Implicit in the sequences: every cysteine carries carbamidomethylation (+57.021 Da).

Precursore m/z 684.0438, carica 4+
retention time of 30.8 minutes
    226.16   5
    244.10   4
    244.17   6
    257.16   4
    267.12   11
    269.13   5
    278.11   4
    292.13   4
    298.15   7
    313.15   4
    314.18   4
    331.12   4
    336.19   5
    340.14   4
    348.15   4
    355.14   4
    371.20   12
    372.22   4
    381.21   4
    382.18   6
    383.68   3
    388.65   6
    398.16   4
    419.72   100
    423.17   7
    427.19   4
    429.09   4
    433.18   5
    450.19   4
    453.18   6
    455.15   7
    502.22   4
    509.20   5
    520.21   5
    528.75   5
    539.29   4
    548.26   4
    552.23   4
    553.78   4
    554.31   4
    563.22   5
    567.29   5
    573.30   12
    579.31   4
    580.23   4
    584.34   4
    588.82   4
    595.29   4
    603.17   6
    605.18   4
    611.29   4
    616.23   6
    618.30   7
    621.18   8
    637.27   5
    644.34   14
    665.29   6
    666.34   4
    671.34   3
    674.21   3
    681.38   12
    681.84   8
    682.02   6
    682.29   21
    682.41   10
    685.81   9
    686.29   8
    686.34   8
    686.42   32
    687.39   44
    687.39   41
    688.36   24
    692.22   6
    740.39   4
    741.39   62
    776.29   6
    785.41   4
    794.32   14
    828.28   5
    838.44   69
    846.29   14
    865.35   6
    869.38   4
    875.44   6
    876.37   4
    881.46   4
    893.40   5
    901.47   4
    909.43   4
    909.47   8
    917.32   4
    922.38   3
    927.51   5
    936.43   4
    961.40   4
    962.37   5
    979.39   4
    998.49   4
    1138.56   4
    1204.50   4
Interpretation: MYQGAGGEAGGPGASGMDDDAPPASGGAGPK [highly likely, 90%]
PTMs: none
Molecular formula: C111H169N33O44S2
Precursor error: +0.7 ppm
Intensity explained: 40%
Precursor neutral mass: 2732.146 Da
Order taken from the database: M1-Q3, G4-E8, P12-A14, S15-D20, S25-G27, A28-G29, P30-K31
Labelled peaks: 419.72 [y10^2] | 838.44 [y10] | 741.39 [y9] | 794.32 [b8] | 644.34 [y8] | 573.30 [y7] | 371.20 [y9^2] | 267.12 [a2] | 909.47 [y11] | 423.17 [b3] | 244.17 [y2] | 865.35 [b9] | 962.37 [b11-NH3] | 226.16 [y2-H2O] | 269.13 [GGPG internal] | 979.39 [b11] | 372.22 [y4] | 1204.50 [b14] | 313.15 [PGAS internal] | 869.38 [y20-NH3^2] | 922.38 [b10]

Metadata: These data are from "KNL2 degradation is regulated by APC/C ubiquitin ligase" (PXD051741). Source organism: Arabidopsis thaliana. Conditions of this sample: extract: IgG bead affinity purification, in-gel tryptic digest. Proteins were subjected to digestion with trypsin. The instrument used was maXis.